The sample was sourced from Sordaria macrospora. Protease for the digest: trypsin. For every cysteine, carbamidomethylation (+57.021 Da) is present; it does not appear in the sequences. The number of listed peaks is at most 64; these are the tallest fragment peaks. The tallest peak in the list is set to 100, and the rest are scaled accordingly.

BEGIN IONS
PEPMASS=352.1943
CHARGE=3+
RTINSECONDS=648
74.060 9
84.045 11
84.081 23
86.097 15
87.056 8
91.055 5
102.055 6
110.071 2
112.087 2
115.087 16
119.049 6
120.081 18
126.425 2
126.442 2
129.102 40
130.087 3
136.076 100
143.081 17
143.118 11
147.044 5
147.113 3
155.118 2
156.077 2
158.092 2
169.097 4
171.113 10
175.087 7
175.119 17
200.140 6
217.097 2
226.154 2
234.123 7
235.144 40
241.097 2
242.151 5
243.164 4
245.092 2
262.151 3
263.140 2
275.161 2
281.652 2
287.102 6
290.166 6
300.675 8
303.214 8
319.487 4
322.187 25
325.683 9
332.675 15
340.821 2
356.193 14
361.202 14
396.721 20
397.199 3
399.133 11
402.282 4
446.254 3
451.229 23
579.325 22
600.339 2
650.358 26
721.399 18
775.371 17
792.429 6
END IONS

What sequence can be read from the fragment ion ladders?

Precursor neutral mass is 1053.561 Da (m/z 352.1943, charge state 3+).

y series (read from the C-terminus; start 19.018, water plus a proton):
y1 175.119: +156.101 = R
y2 322.187: +147.068 = F
y3 451.229: +129.042 = E
y4 579.325: +128.096 = K
y5 650.358: +71.033 = A
y6 721.399: +71.041 = A
y7 792.429: +71.030 = A
Last y -> MH+ (whole peptide): 262.14 = a gap consistent with V + Y

Sequence with mass gaps: <gap 262.14>AAAKEFR.

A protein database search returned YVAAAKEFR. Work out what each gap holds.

- YV: calculated 262.132, observed 262.14
Calculated mass 1053.561 Da; observed 1053.561 Da.

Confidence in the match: secure
Annotated peaks:
136.076	immonium Y
235.144	a2
650.358	y5
322.187	y2
451.229	y3
84.081	immonium K-NH3
579.325	y4
396.721	y7^2
721.399	y6
120.081	immonium F
175.119	y1
143.081	int(AA)
115.087	int(AA-CO)
361.202	y6^2
143.118	int(VA-CO)
84.045	immonium E-H2O
171.113	int(VA)
325.683	y5^2
102.055	immonium E
290.166	y4^2
200.140	int(AK)
792.429	y7
242.151	int(VAA)
446.254	y8^2
263.140	b2
281.652	y4-NH3^2
158.092	y1-NH3
112.087	immonium R-NH3